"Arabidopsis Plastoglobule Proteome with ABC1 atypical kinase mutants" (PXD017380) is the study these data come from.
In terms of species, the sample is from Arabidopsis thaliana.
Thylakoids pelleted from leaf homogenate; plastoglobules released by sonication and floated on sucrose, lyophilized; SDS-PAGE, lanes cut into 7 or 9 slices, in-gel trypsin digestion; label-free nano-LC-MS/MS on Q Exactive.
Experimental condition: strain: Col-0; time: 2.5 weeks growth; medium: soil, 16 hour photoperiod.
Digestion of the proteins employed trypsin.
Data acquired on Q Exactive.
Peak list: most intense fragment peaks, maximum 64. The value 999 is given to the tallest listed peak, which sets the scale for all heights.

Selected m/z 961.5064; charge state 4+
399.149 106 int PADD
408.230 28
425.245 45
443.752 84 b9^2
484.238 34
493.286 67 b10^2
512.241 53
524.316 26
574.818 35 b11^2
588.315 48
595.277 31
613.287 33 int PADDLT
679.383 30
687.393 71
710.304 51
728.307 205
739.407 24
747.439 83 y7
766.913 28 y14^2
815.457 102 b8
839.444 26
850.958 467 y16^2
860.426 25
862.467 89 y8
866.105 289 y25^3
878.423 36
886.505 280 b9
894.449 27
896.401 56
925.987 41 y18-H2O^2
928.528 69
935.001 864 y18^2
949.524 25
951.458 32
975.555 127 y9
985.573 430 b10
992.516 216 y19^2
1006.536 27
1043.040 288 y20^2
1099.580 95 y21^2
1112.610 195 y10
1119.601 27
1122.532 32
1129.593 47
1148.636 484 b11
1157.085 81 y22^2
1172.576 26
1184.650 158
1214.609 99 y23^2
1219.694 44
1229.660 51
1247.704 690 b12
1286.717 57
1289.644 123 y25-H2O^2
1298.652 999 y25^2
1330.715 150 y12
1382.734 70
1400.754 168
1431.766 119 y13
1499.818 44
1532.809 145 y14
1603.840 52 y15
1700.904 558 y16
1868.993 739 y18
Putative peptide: KGSITSIQAVYVPADDLTDPAPATTFAHLDATTVLSR
Estimated confidence: 99%
Not ruled out: none found
PTMs: none; Elemental formula: C170H272N44O57; Theoretical neutral mass: 3841.9738 Da; Error: +5.9 ppm; Share of listed intensity explained: 83%; Backbone bonds with an ion: 20 of 36; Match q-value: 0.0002; Protein's organism: Arabidopsis thaliana; Measured neutral mass: 3841.996 Da